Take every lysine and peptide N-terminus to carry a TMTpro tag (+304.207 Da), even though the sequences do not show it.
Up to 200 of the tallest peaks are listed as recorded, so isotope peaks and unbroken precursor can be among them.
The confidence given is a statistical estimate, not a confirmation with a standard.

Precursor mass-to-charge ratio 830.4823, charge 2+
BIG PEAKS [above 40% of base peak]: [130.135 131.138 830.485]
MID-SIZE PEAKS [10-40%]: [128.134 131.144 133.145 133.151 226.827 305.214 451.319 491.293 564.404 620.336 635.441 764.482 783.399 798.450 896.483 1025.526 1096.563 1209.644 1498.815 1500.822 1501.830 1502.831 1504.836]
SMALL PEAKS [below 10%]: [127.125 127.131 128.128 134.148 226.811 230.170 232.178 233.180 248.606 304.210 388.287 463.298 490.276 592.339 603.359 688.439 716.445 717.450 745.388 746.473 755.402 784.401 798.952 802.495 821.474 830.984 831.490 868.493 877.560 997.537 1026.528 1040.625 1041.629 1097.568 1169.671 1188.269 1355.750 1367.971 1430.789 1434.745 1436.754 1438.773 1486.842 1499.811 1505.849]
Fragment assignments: 830.485 p++, 131.138 tag reporter, 130.135 tag reporter, 133.145 tag reporter, 128.134 tag reporter, 131.144 tag reporter, 1025.526 b5, 1096.563 b6, 451.319 y1, 783.399 b3, 620.336 b2, 764.482 y4, 896.483 b4, 491.293 b1, 305.214 cleaved tag, 564.404 y2, 133.151 tag reporter, 635.441 y3, 1209.644 b7, 463.298 a1, 1169.671 y7, 830.984 p++ isotope, 1040.625 y6, 877.560 y5, 134.148 tag reporter, 831.490 p++ 2nd isotope, 755.402 a3, 128.128 tag reporter, 127.125 tag reporter, 127.131 tag reporter, 746.473 y4-H2O, 592.339 a2, 1097.568 b6 isotope, 1026.528 b5 isotope, 1041.629 y6 isotope, 821.474 p-H2O++, 784.401 b3 isotope, 997.537 a5, 868.493 a4
Candidates, best first:
1. WEYLEALK (prob. 99%)
Modified residues: only the fixed ones
Error: -1.7 ppm
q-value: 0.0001
Residues the ladder does not order: none

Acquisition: Digestion was done with trypsin. Acquired on Orbitrap Fusion Lumos.